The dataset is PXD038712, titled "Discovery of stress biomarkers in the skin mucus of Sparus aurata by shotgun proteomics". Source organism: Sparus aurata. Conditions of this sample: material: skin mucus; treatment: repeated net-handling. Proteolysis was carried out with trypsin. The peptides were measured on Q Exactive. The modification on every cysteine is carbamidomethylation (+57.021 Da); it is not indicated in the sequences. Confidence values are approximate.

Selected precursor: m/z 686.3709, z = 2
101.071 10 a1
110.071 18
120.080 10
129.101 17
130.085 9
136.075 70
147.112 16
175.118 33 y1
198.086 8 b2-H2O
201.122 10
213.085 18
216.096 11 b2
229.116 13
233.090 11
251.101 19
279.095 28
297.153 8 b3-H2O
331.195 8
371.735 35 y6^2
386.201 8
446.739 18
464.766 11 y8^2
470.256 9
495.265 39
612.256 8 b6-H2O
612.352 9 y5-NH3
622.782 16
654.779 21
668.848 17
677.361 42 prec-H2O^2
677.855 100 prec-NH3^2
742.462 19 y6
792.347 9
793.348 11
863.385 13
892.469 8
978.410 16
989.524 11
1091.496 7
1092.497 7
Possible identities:
1. QSVEADIANLRR 90%
PTMs: none
Monoisotopic mass: 1370.7266 Da
Error: +0.5 ppm
Bond coverage: 4 of 11
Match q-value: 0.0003
Precursor neutral mass: 1370.727 Da
Residues the ladder does not order: Q1-S2, V3-E4, A5-D6, I7-R11
Probable co-eluting peptide: YDLDACDIQEK [z=2] - 147.11 (y1); 279.10 (b2); 792.35 (y6); 863.39 (y7); 978.41 (y8); 1091.50 (y9)